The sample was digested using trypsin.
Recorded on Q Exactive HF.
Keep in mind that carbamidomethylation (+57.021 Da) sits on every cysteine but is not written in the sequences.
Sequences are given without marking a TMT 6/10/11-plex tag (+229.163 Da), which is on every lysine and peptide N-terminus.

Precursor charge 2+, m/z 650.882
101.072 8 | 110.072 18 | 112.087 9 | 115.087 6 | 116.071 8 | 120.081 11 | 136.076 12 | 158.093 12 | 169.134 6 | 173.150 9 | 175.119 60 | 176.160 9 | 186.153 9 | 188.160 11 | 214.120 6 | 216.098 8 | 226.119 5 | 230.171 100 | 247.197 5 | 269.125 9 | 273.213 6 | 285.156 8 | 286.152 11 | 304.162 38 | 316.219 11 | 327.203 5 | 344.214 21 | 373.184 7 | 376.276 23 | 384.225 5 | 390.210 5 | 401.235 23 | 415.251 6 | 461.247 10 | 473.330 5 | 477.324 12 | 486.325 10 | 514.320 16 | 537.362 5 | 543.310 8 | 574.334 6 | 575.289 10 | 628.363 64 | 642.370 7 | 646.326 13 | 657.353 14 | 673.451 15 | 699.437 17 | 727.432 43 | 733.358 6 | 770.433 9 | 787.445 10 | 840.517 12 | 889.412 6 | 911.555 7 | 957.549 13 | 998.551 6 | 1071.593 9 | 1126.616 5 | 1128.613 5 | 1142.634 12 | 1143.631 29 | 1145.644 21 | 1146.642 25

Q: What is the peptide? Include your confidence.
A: NGINVIASQR
Match confidence: very high
Not ruled out: none

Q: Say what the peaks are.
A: 175.119 (y1), 390.210 (y3), 461.247 (y4), 574.334 (y5), 787.445 (y7), 957.549 (y9), 344.214 (b1), 401.235 (b2), 514.320 (b3), 628.363 (b4), 727.432 (b5), 840.517 (b6), 911.555 (b7), 158.093 (y1-NH3), 286.152 (y2-NH3), 373.184 (y3-NH3), 316.219 (a1), 486.325 (a3), 699.437 (a5), 642.370 (precursor-NH3++), 285.156 (int(GIN)), 327.203 (int(INV)), 384.225 (int(GINV)), 101.072 (immonium Q), 112.087 (immonium R-NH3), 230.171 (cleaved tag)

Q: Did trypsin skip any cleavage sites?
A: Zero missed sites.

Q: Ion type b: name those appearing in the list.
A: b1, b2, b3, b4, b5, b6 and b7.

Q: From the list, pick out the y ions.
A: y1, y3, y4, y5, y7 and y9.